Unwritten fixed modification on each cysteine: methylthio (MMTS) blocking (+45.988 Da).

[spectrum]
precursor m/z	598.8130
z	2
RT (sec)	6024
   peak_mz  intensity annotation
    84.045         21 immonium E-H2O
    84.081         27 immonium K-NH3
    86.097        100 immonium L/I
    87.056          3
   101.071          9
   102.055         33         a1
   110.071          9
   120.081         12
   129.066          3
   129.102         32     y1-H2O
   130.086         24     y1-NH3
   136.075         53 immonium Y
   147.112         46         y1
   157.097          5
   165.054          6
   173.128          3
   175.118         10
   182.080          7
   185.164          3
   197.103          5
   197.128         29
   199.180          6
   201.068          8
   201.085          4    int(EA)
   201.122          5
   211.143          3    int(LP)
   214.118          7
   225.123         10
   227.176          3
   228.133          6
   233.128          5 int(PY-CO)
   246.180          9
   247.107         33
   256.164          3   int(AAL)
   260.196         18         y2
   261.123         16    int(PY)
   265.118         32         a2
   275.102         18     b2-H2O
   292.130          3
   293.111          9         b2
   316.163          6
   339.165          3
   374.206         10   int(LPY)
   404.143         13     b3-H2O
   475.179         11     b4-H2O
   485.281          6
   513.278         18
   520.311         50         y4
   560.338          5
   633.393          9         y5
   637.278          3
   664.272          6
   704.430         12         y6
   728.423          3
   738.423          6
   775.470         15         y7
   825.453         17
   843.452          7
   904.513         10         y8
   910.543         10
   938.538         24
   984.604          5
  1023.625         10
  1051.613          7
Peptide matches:
1) EYEAALPYIK, probability 0.99
Chemical formula: C57H85N11O17
Calculated monoisotopic mass: 1195.6125 Da
Mass error: -0.9 ppm
Share of listed intensity explained: 64%
Bonds covered: 7 of 9
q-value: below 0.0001
Source protein: Superkiller protein 3 (SKI3, P17883)
Protein positions: 440-449
Precursor neutral mass: 1195.611 Da
Residues the ladder does not order: E1-Y2, P7-Y8

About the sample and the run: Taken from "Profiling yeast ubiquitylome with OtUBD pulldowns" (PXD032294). The origin of the sample is Saccharomyces cerevisiae. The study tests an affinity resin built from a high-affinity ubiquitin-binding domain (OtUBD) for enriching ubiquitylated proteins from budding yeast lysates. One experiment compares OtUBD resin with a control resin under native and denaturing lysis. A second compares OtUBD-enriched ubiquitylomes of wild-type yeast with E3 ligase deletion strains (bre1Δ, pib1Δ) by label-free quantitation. Recorded for this sample: material: whole cell lysate, affinity pulldown eluate; medium: YPD; time: mid-exponential phase. The proteins were cleaved with trypsin. The mass spectrometer was Q Exactive.